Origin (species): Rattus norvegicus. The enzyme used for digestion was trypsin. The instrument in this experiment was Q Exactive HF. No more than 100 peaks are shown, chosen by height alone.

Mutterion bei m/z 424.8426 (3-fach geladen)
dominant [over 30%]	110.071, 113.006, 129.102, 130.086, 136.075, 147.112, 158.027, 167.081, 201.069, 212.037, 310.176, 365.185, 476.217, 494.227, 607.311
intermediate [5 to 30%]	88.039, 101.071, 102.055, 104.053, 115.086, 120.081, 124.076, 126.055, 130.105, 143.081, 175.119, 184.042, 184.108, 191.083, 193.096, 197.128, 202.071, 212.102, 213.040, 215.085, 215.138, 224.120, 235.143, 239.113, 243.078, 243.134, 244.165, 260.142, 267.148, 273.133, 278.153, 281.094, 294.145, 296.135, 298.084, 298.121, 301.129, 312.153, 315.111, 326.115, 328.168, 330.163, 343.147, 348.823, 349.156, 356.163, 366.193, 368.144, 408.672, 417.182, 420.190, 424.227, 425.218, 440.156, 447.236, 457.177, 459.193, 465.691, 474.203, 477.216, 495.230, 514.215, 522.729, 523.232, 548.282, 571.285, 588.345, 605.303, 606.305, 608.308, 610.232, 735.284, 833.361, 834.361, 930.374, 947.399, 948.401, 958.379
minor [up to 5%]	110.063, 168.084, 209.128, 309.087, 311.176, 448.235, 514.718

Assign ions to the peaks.
- 147.112: y1 +K
- 310.176: y2 +Y
- 447.236: y3 +H
- 224.120: y3++
- 548.282: y4 +T
- 605.303: y5 +G
- 833.361: y6 +C(nem)
- 417.182: y6++
- 947.399: y7 +N
- 474.203: y7++
- 522.729: y8++ +P
- 348.823: y8+++
- 326.115: b2 +C(nem)P
- 440.156: b3 +N
- 129.102: y1-H2O
- 130.086: y1-NH3
- 294.145: y5-H2O++
- 408.672: y6-NH3++
- 930.374: y7-NH3
- 465.691: y7-NH3++
- 514.215: y8-NH3++
- 201.069: a1
- 298.121: a2
- 296.135: int. GTH
- 459.193: int. GTHY
- 735.284: int. PNC(nem)GTH
- 110.071: imm H
- 136.075: imm Y
- 130.105: y1-H2O iso1
- 202.071: a1 iso1
- 349.156: y8+++ iso1
- 448.235: y3 iso1
- 514.718: y8-NH3++ iso1
- 523.232: y8++ iso1
- 606.305: y5 iso1
- 834.361: y6 iso1
- 948.401: y7 iso1

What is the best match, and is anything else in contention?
{"C(nem)PNC(nem)GTHYK": "99%"}